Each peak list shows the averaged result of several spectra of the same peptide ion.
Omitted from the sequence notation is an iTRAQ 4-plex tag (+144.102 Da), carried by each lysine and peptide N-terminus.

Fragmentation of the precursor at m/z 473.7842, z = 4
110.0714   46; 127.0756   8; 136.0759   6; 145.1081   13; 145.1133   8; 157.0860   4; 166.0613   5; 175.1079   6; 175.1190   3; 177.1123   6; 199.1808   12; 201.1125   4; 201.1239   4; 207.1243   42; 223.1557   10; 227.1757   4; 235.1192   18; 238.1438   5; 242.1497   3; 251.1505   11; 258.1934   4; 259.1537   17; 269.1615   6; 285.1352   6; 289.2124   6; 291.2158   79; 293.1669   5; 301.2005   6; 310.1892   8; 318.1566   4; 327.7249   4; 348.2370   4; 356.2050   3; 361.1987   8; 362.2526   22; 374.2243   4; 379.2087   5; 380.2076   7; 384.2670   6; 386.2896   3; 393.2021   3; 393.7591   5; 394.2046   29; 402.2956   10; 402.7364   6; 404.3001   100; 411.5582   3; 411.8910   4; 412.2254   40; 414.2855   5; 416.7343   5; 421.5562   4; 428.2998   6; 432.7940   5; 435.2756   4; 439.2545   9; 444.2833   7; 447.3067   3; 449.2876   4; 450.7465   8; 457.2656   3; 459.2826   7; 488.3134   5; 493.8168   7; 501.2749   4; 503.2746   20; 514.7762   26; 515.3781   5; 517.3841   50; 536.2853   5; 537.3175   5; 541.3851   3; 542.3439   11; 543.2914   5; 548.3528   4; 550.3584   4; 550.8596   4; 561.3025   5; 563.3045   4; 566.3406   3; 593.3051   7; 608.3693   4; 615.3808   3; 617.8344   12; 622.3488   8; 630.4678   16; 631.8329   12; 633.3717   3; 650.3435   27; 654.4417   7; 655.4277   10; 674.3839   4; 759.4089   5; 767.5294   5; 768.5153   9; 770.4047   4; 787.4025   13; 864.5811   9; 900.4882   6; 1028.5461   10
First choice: NPFFHIQPHLILK
ID confidence: 99%
Mods: only the fixed ones
Calculated monoisotopic mass: 1891.1076 Da
Cleavages seen: 12 of 12
Stretches of unproven order: none
Ion assignments: 110.0714: imm H | 145.1081: whole tag | 199.1808: int LI-CO | 207.1243: int PH-CO | 223.1557: int HI-CO | 227.1757: int LI | 235.1192: int PH | 242.1497: int IQ | 251.1505: int HI | 259.1537: b1+ | 285.1352: int FH | 291.2158: y1+ | 356.2050: b2+ | 379.2087: int HIQ | 384.2670: y5++ | 386.2896: y2-H2O+ | 394.2046: b5++ | 404.3001: y2+ | 421.5562: b9+++ | 432.7940: y6++ | 450.7465: b6++ | 488.3134: y7-NH3++ | 503.2746: b3+ | 514.7762: b7++ | 517.3841: y3+ | 563.3045: b8++ | 622.3488: a4+ | 630.4678: y4+ | 631.8329: b9++ | 650.3435: b4+ | 759.4089: a5+ | 767.5294: y5+ | 770.4047: int PFFHIQ | 787.4025: b5+ | 864.5811: y6+ | 900.4882: b6+ | 1028.5461: b7+

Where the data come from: Species sampled: Plasmodium falciparum. Fragmented using HCD.